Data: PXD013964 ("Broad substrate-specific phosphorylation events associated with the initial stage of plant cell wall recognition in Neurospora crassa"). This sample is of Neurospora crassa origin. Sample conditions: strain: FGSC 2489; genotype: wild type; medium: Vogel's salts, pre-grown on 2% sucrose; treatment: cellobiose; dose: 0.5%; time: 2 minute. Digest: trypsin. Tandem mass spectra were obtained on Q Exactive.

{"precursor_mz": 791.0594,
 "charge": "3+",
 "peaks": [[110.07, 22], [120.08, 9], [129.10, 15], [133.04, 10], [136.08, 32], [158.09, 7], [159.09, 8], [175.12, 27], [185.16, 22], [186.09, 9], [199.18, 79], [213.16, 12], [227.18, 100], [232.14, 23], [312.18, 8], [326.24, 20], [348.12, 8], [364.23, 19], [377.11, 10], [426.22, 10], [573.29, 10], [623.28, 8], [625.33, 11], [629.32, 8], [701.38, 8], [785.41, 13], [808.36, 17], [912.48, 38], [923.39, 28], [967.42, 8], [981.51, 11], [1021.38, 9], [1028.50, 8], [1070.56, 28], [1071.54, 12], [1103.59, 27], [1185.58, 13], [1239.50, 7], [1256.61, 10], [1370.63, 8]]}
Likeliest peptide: ILVLSEC[+57.0215]WNADGTPNKFNHR
Certainty: 0.99
Molecular formula: C104H159N31O31S | Protein match: Glutamine synthetase (gln-1, Q86ZF9) | Position in protein: 96-115 | Species: Neurospora crassa | Precursor neutral mass: 2370.156 Da
Marked peaks:
110.07: imm(H)
120.08: imm(F)
133.04: imm(C(cam))
158.09: y1-NH3
159.09: imm(W)
175.12: y1
185.16: LV-CO internal
186.09: NA internal
199.18: a2
213.16: LV internal
227.18: b2
312.18: y2
326.24: b3
377.11: SEC[+57.0215] internal
426.22: y3
573.29: y4
701.38: y5
912.48: y7
1070.56: y9
1185.58: y10
1256.61: y11
1370.63: y12